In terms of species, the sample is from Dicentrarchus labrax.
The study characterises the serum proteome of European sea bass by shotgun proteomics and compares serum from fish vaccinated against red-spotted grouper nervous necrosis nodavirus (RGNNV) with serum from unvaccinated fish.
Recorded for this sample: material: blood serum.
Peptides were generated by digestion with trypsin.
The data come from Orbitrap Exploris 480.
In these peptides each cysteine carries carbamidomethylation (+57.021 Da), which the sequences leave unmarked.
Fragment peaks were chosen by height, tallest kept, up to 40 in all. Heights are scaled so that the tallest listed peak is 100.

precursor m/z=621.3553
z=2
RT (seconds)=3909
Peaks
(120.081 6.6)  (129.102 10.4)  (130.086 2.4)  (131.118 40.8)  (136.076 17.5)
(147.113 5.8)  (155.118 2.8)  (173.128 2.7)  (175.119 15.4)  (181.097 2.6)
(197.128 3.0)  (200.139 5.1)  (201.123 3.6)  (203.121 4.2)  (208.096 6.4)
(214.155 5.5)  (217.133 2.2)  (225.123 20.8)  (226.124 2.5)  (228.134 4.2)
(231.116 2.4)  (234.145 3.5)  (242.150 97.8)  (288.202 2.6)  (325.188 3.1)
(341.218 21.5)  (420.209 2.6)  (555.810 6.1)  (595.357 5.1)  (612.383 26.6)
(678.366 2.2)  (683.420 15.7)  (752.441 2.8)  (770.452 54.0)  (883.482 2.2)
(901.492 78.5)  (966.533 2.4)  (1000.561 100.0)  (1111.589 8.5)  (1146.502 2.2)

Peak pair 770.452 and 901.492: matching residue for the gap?
A difference of 131.040 is observed; it matches methionine (M), residue mass 131.040.

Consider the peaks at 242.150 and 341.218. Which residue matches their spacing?
The gap amounts to 99.068; the matching residue is valine (V) at residue mass 99.068.

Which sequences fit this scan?
LQVMSAPNLLR, almost certain

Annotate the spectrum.
1000.56: y9
242.15: b2
901.49: y8
770.45: y7
612.38: y5
341.22: b3
225.12: b2-NH3
683.42: y6
175.12: y1
1111.59: y10-NH3
555.81: y10-H2O(2+)
214.16: a2
595.36: y5-NH3
200.14: internal-QV-CO
228.13: internal-QV
203.12: internal-VM-CO
325.19: internal-PNL
752.44: y7-H2O
288.20: y2
231.12: internal-VM
883.48: y8-H2O

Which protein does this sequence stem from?
Complement component c3-1 (C3, F8R8R0), residues 26 to 36; number of other genes with the same peptide: 1.

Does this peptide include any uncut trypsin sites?
None present.

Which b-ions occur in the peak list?
b2 and b3.

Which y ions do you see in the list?
y1, y2, y5, y6, y7, y8 and y9.